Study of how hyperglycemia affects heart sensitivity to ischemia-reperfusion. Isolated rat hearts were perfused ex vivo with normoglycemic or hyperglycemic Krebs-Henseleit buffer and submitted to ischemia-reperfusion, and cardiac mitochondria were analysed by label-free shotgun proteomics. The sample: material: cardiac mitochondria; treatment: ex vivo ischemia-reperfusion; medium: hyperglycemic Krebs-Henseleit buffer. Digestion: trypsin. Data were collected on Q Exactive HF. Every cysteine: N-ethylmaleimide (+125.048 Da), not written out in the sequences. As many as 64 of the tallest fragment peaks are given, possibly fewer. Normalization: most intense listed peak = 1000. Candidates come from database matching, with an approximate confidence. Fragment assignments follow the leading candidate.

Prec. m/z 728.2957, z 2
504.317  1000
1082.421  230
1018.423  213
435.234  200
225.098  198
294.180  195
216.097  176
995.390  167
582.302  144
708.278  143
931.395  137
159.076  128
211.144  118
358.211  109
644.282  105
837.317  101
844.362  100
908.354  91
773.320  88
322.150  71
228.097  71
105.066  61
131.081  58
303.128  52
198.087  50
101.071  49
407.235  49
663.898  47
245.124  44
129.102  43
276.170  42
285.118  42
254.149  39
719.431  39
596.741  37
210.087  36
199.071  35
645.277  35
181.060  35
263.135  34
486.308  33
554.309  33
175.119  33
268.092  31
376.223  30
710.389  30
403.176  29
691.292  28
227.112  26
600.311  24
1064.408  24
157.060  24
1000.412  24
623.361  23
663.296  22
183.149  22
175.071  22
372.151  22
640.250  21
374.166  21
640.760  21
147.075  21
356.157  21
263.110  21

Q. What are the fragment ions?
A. y1 +R = 175.12; y2 +C = 403.18; y5 +GM(ox)T = 708.28; y6 +E = 837.32; y7 +A = 908.35; y8 +S = 995.39; y9 +S = 1082.42; b2 +AS = 159.08; b4 +SQ = 374.17; y5-CH4SO = 644.28; y6-CH4SO = 773.32; y7-CH4SO = 844.36; y8-CH4SO = 931.40; y9-CH4SO = 1018.42; y9-H2O = 1064.41; y10-H2O(2+) = 596.74; y11-H2O(2+) = 640.25; b3-H2O = 228.10; b4-H2O = 356.16; a2 = 131.08; int SSQ-H2O = 285.12; int SSQ = 303.13; imm. Q = 101.07

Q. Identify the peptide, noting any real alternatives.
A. ASSQSSAEGM(ox)TCR
Chance of being right: 0.99
Competing matches: n/a